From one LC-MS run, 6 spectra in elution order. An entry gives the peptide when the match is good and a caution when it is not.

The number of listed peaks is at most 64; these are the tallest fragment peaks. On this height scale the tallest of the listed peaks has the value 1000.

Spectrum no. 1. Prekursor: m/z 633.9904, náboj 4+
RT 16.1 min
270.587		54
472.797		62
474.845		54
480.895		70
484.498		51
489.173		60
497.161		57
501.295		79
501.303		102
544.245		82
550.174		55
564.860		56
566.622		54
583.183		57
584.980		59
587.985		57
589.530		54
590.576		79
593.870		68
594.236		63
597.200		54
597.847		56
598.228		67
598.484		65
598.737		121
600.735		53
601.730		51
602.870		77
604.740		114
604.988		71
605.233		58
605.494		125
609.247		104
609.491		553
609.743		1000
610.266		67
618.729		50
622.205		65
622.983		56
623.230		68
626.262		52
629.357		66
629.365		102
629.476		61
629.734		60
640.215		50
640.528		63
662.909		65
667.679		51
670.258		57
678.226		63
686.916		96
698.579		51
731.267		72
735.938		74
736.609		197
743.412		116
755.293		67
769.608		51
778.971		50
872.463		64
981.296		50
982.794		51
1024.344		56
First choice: none found

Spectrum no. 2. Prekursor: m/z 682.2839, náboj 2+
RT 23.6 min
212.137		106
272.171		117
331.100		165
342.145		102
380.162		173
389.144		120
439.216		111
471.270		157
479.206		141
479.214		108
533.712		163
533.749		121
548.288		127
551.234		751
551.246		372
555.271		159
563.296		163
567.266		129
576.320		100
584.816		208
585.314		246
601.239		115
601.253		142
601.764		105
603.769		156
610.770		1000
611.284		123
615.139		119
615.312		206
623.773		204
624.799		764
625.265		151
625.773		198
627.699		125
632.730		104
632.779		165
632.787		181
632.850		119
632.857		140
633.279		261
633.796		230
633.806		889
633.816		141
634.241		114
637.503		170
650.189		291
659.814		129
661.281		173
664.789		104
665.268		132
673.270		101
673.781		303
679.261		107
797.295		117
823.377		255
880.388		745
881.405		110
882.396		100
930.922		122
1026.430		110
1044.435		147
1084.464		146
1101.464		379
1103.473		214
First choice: TS[Phospho]TLS[Phospho]VSSFFK, 0.20 / T[Phospho]STLS[Phospho]VSSFFK, 0.10 / TST[Phospho]LS[Phospho]VSSFFK, 0.05
Fragment ions under the best match:
y5 615.312
b5 650.189
precursor-H2O(2+) 673.270
precursor-NH3(2+) 673.781

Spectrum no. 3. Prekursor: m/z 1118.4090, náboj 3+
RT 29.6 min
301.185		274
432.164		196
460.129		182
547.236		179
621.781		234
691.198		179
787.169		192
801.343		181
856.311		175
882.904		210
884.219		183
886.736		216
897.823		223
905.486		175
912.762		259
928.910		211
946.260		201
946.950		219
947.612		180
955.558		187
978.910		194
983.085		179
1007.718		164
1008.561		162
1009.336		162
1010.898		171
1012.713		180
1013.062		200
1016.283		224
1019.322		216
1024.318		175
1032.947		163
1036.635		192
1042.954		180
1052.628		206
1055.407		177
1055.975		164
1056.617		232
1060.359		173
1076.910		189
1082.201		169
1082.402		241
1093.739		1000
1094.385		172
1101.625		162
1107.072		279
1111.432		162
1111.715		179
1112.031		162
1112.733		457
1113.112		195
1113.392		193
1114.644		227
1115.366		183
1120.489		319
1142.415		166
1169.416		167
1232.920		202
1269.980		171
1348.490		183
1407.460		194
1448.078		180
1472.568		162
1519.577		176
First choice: not identified

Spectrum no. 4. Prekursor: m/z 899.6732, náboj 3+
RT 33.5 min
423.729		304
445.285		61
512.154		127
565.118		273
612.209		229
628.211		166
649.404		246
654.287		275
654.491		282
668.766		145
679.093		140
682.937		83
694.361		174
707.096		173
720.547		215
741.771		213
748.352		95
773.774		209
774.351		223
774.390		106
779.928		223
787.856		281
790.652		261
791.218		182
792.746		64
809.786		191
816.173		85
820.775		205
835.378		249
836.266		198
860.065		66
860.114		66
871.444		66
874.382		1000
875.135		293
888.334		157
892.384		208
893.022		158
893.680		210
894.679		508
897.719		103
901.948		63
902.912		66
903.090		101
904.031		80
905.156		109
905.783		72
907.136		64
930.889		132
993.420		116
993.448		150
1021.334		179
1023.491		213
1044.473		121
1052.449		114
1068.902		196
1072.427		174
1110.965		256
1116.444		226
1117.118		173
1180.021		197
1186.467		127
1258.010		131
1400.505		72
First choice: none found

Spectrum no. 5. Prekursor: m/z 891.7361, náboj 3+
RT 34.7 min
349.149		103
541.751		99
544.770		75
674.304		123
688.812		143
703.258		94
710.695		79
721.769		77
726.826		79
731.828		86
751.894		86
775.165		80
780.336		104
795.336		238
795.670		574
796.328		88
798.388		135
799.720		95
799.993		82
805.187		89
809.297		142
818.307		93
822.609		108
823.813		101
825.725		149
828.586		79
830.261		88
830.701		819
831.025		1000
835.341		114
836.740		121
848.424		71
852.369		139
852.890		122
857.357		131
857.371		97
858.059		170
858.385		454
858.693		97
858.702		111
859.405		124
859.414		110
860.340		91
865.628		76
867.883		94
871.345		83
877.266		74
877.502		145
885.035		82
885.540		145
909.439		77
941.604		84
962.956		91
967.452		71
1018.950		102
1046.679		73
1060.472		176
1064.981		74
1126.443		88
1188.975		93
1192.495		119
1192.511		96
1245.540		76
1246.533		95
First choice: no peptide assigned

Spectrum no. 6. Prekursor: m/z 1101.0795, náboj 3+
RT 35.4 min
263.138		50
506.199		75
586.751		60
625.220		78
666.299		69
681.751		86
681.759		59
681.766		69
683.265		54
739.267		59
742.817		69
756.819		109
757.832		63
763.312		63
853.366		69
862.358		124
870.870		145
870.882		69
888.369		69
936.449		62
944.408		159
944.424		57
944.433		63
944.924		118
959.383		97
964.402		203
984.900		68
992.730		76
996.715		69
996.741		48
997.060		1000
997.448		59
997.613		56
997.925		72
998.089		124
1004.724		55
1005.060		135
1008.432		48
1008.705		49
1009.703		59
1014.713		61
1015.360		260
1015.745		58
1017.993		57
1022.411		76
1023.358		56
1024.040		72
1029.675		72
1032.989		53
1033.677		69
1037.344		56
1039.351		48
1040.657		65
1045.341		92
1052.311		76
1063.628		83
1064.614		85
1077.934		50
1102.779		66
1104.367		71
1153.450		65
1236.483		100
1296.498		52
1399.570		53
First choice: no confident match

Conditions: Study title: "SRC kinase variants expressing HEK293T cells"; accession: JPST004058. Sample origin: Homo sapiens. Recorded for this sample: strain: HEK293T; material: cell lysate; extract: TiO2 phosphopeptide enrichment. Digested with trypsin.